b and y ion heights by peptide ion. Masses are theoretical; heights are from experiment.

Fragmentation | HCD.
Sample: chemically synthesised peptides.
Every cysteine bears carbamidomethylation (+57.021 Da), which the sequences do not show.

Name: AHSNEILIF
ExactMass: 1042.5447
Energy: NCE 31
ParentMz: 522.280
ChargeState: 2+
peak_mz: [166.086,209.103,279.170,296.135,326.656,410.178,539.221,652.305,765.389,878.473]
I: [69,13,32,5,6,3,55,100,99,9]
assignment: ["y1","b2","y2","b3","b6++","b4","b5","b6","b7","b8"]

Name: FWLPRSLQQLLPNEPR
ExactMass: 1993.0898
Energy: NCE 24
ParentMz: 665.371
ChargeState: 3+
peak_mz: [175.119,272.172,306.659,334.155,363.201,447.239,483.772,514.787,578.817,612.310,635.359,647.859,691.901,725.394,774.436,830.978,838.478,900.509,924.018,966.537,1028.568,1156.626,1269.710,1382.794]
I: [1,6,18,44,5,11,1,3,33,100,39,1,13,22,68,59,9,2,4,4,4,6,6,5]
assignment: ["y1","y2","y5++","b2","y6++","b3","y8++","b8++","b9++","y5","b10++","y11++","b11++","y6","y13++","y14++","y7","b7","y15++","y8","b8","b9","b10","b11"]

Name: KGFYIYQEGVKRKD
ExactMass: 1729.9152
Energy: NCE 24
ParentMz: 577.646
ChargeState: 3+
peak_mz: [134.045,186.124,262.140,273.672,323.206,333.192,351.716,386.705,416.238,418.241,450.734,480.267,496.255,515.256,546.336,561.799,609.340,618.341,645.404,699.872,702.426,735.399,772.403,773.407,801.917,831.468,900.461,959.527,1029.504,1086.526,1122.590,1185.594]
I: [1,5,3,2,2,4,26,1,4,3,1,4,3,1,8,16,14,14,3,17,11,7,6,22,100,8,2,3,4,1,2,1]
assignment: ["y1","b2","y2","y4++","y5++","b3","y6++","b6++","y7++","y3","b7++","y8++","b4","b8++","y4","y9++","b5","y10++","y5","y11++","y6","b12++","b6","y12++","y13++","y7","b7","y8","b8","b9","y9","b10"]

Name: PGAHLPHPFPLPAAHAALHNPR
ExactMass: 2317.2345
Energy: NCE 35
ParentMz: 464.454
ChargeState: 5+
peak_mz: [155.081,175.119,226.119,262.140,272.172,305.835,318.682,318.836,355.690,363.178,385.544,386.215,389.720,404.217,421.233,458.249,476.262,477.751,493.768,514.277,523.274,526.277,529.286,537.956,561.635,573.314,577.812,582.819,634.355,636.358,666.864,682.881,702.383,707.395,710.373,756.415,778.432,807.426,915.491,954.494,986.528,1154.618]
I: [19,39,12,12,47,12,4,8,50,21,23,42,10,25,3,50,40,100,29,10,34,12,22,7,9,8,97,26,8,25,6,11,10,46,42,4,53,4,14,4,4,5]
assignment: ["b2","y1","b3","y4++","y2","y8+++","y5++","b9+++","b7++","b4","y11+++","y3","y7++","b8++","b12+++","y8++","b5","b9++","y9++","b15+++","y4","b10++","y10++","b16+++","b17+++","b6","y11++","b11++","y12++","y5","b13++","y13++","b14++","y6","b7","y14++","y7","b8","y8","b9","y9","y11"]

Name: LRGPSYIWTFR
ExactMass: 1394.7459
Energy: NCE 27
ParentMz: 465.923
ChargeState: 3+
peak_mz: [175.119,212.121,256.153,270.192,305.161,322.187,327.214,337.685,361.703,394.227,423.235,487.266,511.299,537.790,609.314,611.324,641.838,674.362,722.398,787.446,885.462,972.494,973.525]
I: [4,1,1,1,7,7,1,5,3,1,35,2,9,1,100,4,1,72,10,18,1,1,1]
assignment: ["y1","y3++","b5++","b2","y4++","y2","b3","b6++","y5++","b7++","y3","b8++","b5","b9++","y4","b10++","y10++","b6","y5","b7","y6","y7","b8"]

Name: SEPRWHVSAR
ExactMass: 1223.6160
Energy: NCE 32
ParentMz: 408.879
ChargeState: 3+
peak_mz: [175.119,216.632,217.082,246.156,285.161,333.188,378.201,397.191,432.257,446.725,456.252,470.236,504.778,569.315,656.315,755.395,793.374]
I: [17,1,10,3,4,29,1,2,21,1,4,2,100,7,1,9,4]
assignment: ["y1","y4++","b2","y2","y5++","y3","y6++","b6++","y4","b7++","y7++","b4","y8++","y5","b5","y6","b6"]

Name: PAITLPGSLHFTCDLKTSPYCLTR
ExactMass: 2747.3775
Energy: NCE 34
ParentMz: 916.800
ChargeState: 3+
peak_mz: [169.097,175.119,282.181,383.229,807.884,896.429,949.948,997.477,1078.517,1125.572,1127.043,1183.585,1238.656,1513.714,1614.761,1761.830]
I: [100,49,44,35,6,24,25,46,8,26,60,11,20,13,22,11]
assignment: ["b2","y1","b3","b4","y13++","y7","y15++","y8","y18++","y9","y19++","y20++","y10","y12","y13","y14"]

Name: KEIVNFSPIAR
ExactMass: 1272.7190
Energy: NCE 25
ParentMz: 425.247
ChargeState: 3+
peak_mz: [175.119,228.650,246.156,272.166,292.674,359.240,366.208,371.229,409.724,456.293,470.297,543.325,584.340,690.393,731.409,818.441]
I: [2,25,3,5,3,5,5,4,6,100,5,12,26,3,26,3]
assignment: ["y1","y4++","y2","y5++","b5++","y3","b6++","b3","b7++","y4","b4","y5","b5","y6","b6","b7"]

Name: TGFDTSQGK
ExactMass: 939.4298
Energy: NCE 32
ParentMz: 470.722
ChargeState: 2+
peak_mz: [147.113,159.076,204.134,306.145,332.193,391.688,419.225,520.273,635.299,782.368,839.389]
I: [8,70,54,12,1,7,2,4,100,46,44]
assignment: ["y1","b2","y2","b3","y3","y7++","y4","y5","y6","y7","y8"]